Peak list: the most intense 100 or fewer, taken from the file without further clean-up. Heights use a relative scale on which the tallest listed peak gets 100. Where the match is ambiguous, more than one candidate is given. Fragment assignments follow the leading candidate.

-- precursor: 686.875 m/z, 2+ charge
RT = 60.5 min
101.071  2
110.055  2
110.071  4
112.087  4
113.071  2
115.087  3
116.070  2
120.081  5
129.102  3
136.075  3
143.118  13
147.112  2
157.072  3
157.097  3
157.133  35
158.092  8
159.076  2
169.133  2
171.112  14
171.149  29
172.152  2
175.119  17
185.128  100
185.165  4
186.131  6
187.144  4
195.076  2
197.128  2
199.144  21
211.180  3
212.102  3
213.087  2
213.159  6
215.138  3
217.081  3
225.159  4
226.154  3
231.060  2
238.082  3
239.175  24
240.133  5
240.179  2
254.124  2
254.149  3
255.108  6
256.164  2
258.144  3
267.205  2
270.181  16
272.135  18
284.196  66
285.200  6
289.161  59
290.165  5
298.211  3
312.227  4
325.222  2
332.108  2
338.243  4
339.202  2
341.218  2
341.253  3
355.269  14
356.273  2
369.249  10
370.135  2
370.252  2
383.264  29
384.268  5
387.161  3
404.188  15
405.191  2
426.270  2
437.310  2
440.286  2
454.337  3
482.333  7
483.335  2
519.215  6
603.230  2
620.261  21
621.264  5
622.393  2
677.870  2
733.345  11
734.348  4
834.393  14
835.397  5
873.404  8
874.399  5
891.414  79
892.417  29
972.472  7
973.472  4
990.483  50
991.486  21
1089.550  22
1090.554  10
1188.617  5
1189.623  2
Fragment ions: 112.087 imm(R-17); 129.102 internal VG-28; 143.118 internal AV-28; 157.097 internal VG; 157.133 a2; 158.092 y1-17; 159.076 internal GT; 171.112 internal AV; 171.149 internal VV-28; 172.152 internal VV-28 iso1; 175.119 y1; 185.128 b2; 186.131 b2 iso1; 187.144 internal TI-28; 197.128 internal TI-18; 199.144 internal VV; 215.138 internal TI; 217.081 internal TD; 231.060 internal DD; 240.133 internal VGT-18; 256.164 internal VVG; 258.144 internal VGT; 270.181 internal AVV; 272.135 y2-17; 284.196 b3; 285.200 b3 iso1; 289.161 y2; 290.165 y2 iso1; 298.211 internal VVV; 332.108 internal TDD; 355.269 a4; 356.273 a4 iso1; 369.249 internal AVVV; 370.252 internal AVVV iso1; 383.264 b4; 384.268 b4 iso1; 387.161 y3-17; 404.188 y3; 405.191 y3 iso1; 454.337 a5; 482.333 b5; 483.335 b5 iso1; 519.215 y4; 603.230 y5-17; 620.261 y5; 621.264 y5 iso1; 622.393 b7-18; 677.870 p-18^2; 733.345 y6; 734.348 y6 iso1; 834.393 y7; 835.397 y7 iso1; 873.404 y8-18; 891.414 y8; 892.417 y8 iso1; 972.472 y9-18; 973.472 y9-18 iso1; 990.483 y9; 991.486 y9 iso1; 1089.550 y10; 1090.554 y10 iso1; 1188.617 y11; 1189.623 y11 iso1
Candidate sequences:
#1 IAVVVGTITDDNR 99%
Monoisotopic mass: 1371.7358 Da; Bonds covered: 11 of 12; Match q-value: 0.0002; Protein: Large ribosomal subunit protein eL18 (Bma-rpl-18, A0A1I9G167); Observed mass: 1371.735 Da; Stretches of unproven order: I1-A2

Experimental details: The sample material stems from Brugia malayi. The sample: material: microfilariae; time: microfilariae; treatment: PNGase F deglycosylation in 18O water; extract: total tryptic peptides (no enrichment). The protease here was trypsin. The mass spectrometer used was Q Exactive, with HCD as the fragmentation method.